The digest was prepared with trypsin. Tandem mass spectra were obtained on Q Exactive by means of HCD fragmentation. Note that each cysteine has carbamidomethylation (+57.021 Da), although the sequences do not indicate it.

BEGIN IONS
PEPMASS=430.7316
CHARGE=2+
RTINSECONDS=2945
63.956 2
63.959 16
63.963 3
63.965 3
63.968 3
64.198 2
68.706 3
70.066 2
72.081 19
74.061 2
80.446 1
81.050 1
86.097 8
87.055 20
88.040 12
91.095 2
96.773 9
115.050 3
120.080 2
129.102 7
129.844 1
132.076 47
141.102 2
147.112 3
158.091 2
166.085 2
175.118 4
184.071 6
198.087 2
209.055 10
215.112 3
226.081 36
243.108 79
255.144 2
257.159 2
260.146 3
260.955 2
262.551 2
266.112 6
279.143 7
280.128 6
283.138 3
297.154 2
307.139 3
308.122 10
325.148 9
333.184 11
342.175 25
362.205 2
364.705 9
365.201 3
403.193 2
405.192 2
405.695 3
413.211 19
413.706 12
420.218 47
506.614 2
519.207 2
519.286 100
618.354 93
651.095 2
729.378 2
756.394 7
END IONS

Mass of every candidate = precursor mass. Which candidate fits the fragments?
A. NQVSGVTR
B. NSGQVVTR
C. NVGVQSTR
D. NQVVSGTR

Option D, NQVVSGTR. Matched ions (b and y): 6 for A, 1 for B, 1 for C and 8 for D.

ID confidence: 99%
Ions assigned:
72.081  immonium V
74.061  immonium T
87.055  a1
158.091  y1-NH3
175.118  y1
215.112  a2
226.081  b2-NH3
243.108  b2
260.146  y5++
325.148  b3-NH3
333.184  y3
342.175  b3
364.705  y7-H2O++
403.193  y4-NH3
420.218  y4
519.286  y5
618.354  y6
729.378  y7-NH3